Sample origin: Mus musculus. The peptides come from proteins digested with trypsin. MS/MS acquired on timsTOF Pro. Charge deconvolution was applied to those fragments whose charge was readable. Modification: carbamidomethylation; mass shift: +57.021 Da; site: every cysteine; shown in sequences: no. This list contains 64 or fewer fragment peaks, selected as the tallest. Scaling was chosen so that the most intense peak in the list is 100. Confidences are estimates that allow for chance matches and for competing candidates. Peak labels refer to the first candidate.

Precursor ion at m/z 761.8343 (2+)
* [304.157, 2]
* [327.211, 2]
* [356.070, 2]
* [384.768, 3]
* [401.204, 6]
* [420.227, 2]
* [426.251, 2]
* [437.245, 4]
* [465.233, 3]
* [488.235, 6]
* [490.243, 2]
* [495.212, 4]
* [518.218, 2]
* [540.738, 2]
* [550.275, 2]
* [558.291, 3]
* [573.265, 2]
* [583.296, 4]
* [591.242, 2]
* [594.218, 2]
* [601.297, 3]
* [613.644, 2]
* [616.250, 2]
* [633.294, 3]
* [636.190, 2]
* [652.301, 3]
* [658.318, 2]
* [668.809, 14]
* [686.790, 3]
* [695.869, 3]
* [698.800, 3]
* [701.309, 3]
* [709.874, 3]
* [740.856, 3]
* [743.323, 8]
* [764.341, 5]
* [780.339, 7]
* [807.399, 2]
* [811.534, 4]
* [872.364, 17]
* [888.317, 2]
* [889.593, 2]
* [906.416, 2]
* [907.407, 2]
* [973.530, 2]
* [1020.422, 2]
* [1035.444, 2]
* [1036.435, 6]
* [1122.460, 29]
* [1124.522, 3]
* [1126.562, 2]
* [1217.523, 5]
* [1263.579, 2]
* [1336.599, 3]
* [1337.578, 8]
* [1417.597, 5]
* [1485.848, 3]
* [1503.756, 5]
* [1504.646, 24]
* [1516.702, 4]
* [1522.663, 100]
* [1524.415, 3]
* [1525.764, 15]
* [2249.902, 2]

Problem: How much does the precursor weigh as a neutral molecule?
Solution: 1521.654 Da [(m/z − 1.00728) × 2].

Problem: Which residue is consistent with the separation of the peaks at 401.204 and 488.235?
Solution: With a residue mass of 87.032, serine (S) matches the gap of 87.031.

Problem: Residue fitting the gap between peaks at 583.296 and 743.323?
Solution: Measured gap 160.027 versus residue mass 160.031: a match to cysteine (C) with carbamidomethylation.

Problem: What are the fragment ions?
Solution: 420.23 y3 +ICK, 583.30 y4 +Y, 743.32 y5 +C, 872.36 y6 +E, 1035.44 y7 +Y, 518.22 y7²⁺, 1122.46 y8 +S, 1336.60 y9 +K[hydroxyisobutyryl], 668.81 y9²⁺, 401.20 b3 +GEK[hydroxyisobutyryl], 488.24 b4 +S, 780.34 b6 +YE, 633.29 b5-H2O, 1522.66 prec, 465.23 int. K[hydroxyisobutyryl]SY

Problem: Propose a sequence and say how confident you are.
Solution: GEK[hydroxyisobutyryl]SYECYICK - strong